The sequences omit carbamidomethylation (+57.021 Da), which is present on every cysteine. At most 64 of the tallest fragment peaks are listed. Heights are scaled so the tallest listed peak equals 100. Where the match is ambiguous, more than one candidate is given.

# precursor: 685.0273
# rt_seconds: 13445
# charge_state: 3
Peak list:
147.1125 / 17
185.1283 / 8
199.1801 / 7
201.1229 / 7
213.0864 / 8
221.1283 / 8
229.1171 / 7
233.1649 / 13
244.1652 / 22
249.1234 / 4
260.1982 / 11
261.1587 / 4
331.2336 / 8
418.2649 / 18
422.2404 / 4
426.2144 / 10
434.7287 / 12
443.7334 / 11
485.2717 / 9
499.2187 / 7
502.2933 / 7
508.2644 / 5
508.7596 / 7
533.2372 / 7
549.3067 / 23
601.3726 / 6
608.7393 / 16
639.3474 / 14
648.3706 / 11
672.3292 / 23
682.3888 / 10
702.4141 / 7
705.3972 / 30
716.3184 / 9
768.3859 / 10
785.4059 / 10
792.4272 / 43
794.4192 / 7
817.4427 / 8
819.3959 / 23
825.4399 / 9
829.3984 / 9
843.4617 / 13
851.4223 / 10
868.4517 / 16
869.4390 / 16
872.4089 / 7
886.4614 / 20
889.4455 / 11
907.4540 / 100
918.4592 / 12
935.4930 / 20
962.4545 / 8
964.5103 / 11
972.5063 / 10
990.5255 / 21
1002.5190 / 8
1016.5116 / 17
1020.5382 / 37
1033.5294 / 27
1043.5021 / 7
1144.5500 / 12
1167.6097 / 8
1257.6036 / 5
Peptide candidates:
1. (carb)-KQDLKETFIDSGVMSAIK (95%)
Formula: C89H149N23O30S; Share of listed intensity explained: 61%; Taxon: Homo sapiens; Neutral mass: 2052.060 Da
Fragment assignments: y9 (907.4540); y8 (792.4272); y10 (1020.5382); y7 (705.3972); b8 (1033.5294); y5 (549.3067); b7 (886.4614); y4 (418.2649); b8-NH3 (1016.5116); y1 (147.1125); b7-NH3 (869.4390); b7-H2O (868.4517); b5-NH3 (639.3474); internal FI-CO (233.1649); b7-H2O^2 (434.7287); y9-H2O (889.4455); y2 (260.1982); y6 (648.3706); b7^2 (443.7334); b6-NH3 (768.3859); internal QDLK (485.2717); internal TF-CO (221.1283); internal AI (185.1283); y11 (1167.6097); y3 (331.2336); y10-H2O (1002.5190); internal DL (229.1171); y4-NH3^2 (201.1229); b8-NH3^2 (508.7596); b8-H2O^2 (508.2644); internal TF (249.1234); internal FI (261.1587)

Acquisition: Sample origin: Homo sapiens. Conditions of this sample: strain: LoVo. The digesting enzyme was trypsin. Fragmentation by HCD.